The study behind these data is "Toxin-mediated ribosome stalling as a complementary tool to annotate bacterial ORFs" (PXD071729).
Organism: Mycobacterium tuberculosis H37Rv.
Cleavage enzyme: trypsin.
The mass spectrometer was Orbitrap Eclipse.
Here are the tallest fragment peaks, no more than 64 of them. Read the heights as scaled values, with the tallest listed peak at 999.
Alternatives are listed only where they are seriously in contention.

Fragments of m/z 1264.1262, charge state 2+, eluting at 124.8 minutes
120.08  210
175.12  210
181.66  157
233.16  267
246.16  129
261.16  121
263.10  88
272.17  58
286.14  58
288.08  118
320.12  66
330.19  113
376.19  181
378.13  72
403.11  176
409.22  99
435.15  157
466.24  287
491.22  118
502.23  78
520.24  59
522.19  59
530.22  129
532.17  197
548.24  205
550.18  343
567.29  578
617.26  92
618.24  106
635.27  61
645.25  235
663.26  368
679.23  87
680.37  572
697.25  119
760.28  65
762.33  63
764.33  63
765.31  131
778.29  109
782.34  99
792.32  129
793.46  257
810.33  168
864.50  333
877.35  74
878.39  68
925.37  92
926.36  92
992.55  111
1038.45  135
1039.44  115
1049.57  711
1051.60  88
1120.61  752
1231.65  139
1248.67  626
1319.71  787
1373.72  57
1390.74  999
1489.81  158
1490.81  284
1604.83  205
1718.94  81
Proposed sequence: IFDDGDFLDVAAQAGQAIITGYAR
Estimated confidence: very strong
Competing matches: none
Modified residues: none; Chemical formula: C113H171N29O37; Error: -0.5 ppm; Explained intensity: 81%; Backbone bonds with an ion: 22 of 23; Protein match: Biotin-dependent long chain acyl-coenzyme A carboxylase beta4 subunit (accD4, O53578); Residues: 296-319; Measured neutral mass: 2526.238 Da
Fragment matches:
immonium F: 120.08
y1: 175.12
a2: 233.16
y2: 246.16
b2: 261.16
int(FD): 263.10
int(DVA): 286.14
int(DDG): 288.08
int(GDF): 320.12
b3: 376.19
int(FDD): 378.13
int(DDGD): 403.11
y3: 409.22
int(FDDG): 435.15
y4: 466.24
b4: 491.22
a5: 520.24
b5-H2O: 530.22
b5: 548.24
y5: 567.29
a6: 635.27
b6-H2O: 645.25
b6: 663.26
y6: 680.37
a7: 782.34
b7-H2O: 792.32
y7: 793.46
b7: 810.33
y8: 864.50
y9: 992.55
b9: 1038.45
y10: 1049.57
y11: 1120.61
y12-NH3: 1231.65
y12: 1248.67
y13: 1319.71
y14-NH3: 1373.72
y14: 1390.74
y15: 1489.81
y15 isotope: 1490.81
y16: 1604.83